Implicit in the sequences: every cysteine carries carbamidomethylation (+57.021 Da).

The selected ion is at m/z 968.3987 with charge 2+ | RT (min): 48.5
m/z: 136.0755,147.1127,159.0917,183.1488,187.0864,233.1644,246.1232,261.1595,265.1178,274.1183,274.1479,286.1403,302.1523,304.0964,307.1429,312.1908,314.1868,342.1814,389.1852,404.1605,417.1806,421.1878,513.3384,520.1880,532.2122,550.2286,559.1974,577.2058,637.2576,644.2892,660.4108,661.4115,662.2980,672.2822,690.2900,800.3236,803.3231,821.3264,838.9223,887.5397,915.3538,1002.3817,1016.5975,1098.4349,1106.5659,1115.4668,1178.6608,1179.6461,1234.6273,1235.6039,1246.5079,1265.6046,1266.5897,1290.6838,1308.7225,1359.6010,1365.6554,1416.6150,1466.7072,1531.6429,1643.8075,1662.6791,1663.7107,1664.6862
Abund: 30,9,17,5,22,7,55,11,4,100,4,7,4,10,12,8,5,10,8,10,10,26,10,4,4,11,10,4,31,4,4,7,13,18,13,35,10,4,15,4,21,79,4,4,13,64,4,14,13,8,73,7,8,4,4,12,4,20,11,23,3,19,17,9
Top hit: SWMDGLMLSDYSENCK (99%)
Modified residues: only the fixed ones
Elemental formula: C81H122N20O29S3
Calculated monoisotopic mass: 1934.7849 Da
Mass error: -1.0 ppm
Intensity explained: 75%
Cleavages seen: 14 of 15
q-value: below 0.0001
Peaks accounted for:
* 274.1183 = b2
* 1002.3817 = y8
* 1246.5079 = y10
* 1115.4668 = y9
* 246.1232 = a2
* 800.3236 = y6
* 637.2576 = y5
* 136.0755 = Imm-Y
* 421.1878 = y3
* 1531.6429 = y13
* 915.3538 = y7
* 1416.6150 = y12
* 1662.6791 = y14
* 672.2822 = b6-H2O
* 159.0917 = Imm-W
* 690.2900 = b6
* 662.2980 = a6
* 307.1429 = y2
* 1359.6010 = y11
* 550.2286 = y4
* 559.1974 = b5-H2O
* 803.3231 = b7-H2O
* 417.1806 = MDGL internal
* 304.0964 = MDG internal
* 404.1605 = y3-NH3
* 147.1127 = y1
* 286.1403 = DGL internal
* 520.1880 = b4
* 1098.4349 = y9-NH3
* 532.2122 = y4-H2O
* 821.3264 = b7
* 302.1523 = GLM internal
* 577.2058 = b5

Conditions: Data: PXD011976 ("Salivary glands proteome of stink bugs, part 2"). Sample from Nezara viridula. Sample details: material: salivary glands; sex and stage: mature female; extract: soluble protein extract, trypsin digest. Enzyme: trypsin. Measured on Q Exactive Plus.